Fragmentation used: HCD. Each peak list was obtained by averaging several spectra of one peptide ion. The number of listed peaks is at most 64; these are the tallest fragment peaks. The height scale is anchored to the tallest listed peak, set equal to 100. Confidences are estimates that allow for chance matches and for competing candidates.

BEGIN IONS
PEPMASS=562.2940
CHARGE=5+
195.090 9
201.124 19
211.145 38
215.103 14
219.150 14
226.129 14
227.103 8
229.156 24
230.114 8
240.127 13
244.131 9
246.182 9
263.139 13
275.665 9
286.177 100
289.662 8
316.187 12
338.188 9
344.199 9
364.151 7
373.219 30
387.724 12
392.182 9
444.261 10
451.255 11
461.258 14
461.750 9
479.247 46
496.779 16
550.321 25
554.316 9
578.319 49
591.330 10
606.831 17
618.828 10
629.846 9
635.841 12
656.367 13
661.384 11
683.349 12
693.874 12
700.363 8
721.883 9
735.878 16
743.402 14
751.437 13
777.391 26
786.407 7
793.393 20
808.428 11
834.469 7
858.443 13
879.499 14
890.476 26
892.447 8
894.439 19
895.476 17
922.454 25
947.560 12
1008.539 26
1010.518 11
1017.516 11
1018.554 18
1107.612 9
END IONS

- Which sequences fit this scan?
  GRQHVPVFVTDEMVGHKLGEFAPTR
Estimated confidence: secure, 99%

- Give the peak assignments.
  b4++ = 240.13 | b5++ = 289.66 | b6++ = 338.19 | int PVF = 344.20 | y3+ = 373.22 | b7++ = 387.72 | y4+ = 444.26 | a4+ = 451.26 | b8++ = 461.26 | b4+ = 479.25 | a5+ = 550.32 | b5+ = 578.32 | y5+ = 591.33 | y11++ = 606.83 | b11++ = 618.83 | y12++ = 656.37 | b12++ = 683.35 | y13++ = 721.88 | y7+ = 777.39 | y14++ = 786.41 | y8+ = 890.48 | y16++ = 894.44 | y18++ = 1017.52 | y9+ = 1018.55